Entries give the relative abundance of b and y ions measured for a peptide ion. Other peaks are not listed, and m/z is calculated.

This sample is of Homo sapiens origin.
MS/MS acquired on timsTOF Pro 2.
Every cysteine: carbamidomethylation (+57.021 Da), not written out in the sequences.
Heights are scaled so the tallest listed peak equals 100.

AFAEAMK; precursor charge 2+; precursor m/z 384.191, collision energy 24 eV
219.113 14 b(2)
278.153 13 y(2)
290.150 2 b(3)
349.190 25 y(3)
419.193 13 b(4)
478.233 40 y(4)
490.230 2 b(5)
549.270 100 y(5)
621.270 16 b(6)
696.339 42 y(6)

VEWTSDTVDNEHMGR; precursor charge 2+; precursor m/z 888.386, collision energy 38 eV
232.140 100 y(2)
363.181 84 y(3)
415.198 63 b(3)
500.240 71 y(4)
718.304 97 b(6)
743.325 51 y(6)
819.352 67 b(7)
858.352 56 y(7)
1033.447 40 b(9)
1058.468 21 y(9)
1260.527 60 y(11)
1276.533 100 b(11)

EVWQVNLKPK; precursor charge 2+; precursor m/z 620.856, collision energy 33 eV
372.261 26 y(3)
415.198 51 b(3)
485.345 77 y(4)
543.256 76 b(4)
599.388 26 y(5)
698.456 100 y(6)
826.515 57 y(7)
869.452 21 b(7)
997.547 44 b(8)
1012.594 40 y(8)

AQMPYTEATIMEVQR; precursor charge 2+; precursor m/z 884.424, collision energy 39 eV
200.103 63 b(2)
303.178 41 y(2)
331.143 41 b(3)
402.246 45 y(3)
428.196 52 b(4)
531.289 48 y(4)
591.260 47 b(5)
662.329 100 y(5)
692.307 47 b(6)
775.413 61 y(6)
821.350 65 b(7)
876.461 89 y(7)
892.387 61 b(8)
947.498 61 y(8)
993.435 68 b(9)
1076.541 64 y(9)
1106.519 41 b(10)
1177.588 61 y(10)
1237.559 25 b(11)
1340.651 20 y(11)
1366.602 27 b(12)
1437.704 32 y(12)

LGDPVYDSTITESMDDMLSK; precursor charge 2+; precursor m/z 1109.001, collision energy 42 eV
383.193 33 b(4)
478.269 76 y(4)
482.261 95 b(5)
593.296 65 y(5)
645.324 59 b(6)
760.351 100 b(7)
839.364 59 y(7)
847.383 70 b(8)
926.396 91 y(8)
948.431 52 b(9)
1055.438 76 y(9)
1061.515 26 b(10)
1156.486 60 y(10)
1269.570 53 y(11)
1370.618 25 y(12)
1378.637 27 b(13)

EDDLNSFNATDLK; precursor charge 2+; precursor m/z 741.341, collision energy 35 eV
245.077 9 b(2)
260.197 5 y(2)
360.104 76 b(3)
375.224 17 y(3)
473.188 45 b(4)
476.271 27 y(4)
547.309 31 y(5)
587.231 25 b(5)
661.352 64 y(6)
674.263 13 b(6)
808.420 53 y(7)
821.331 4 b(7)
895.452 90 y(8)
935.374 10 b(8)
1006.411 12 b(9)
1009.495 100 y(9)
1107.459 3 b(10)
1122.579 12 y(10)
1222.486 4 b(11)
1237.606 12 y(11)
1335.570 8 b(12)
1352.633 6 y(12)

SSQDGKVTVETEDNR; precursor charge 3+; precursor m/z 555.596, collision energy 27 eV
303.130 32 b(3)
317.643 22 y(5)++
404.189 56 y(3)
475.178 21 b(5)
516.254 31 b(10)++
533.231 45 y(4)
595.804 32 y(10)++
603.273 8 b(6)
624.315 24 y(11)++
634.279 58 y(5)
681.828 100 y(12)++
702.342 17 b(7)
745.834 39 b(14)++
745.858 29 y(13)++
763.322 41 y(6)
789.374 33 y(14)++
803.389 23 b(8)
862.390 19 y(7)
902.458 19 b(9)
963.438 20 y(8)
1031.500 17 b(10)
1062.506 4 y(9)
1132.548 4 b(11)
1247.623 22 y(11)

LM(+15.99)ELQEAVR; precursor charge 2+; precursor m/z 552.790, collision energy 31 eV
261.127 68 b(2)
274.187 100 y(2)
345.224 85 y(3)
390.169 26 b(3)
474.267 58 y(4)
602.326 59 y(5)
715.410 99 y(6)
831.392 57 b(7)
844.452 58 y(7)
930.460 30 b(8)
991.488 62 y(8)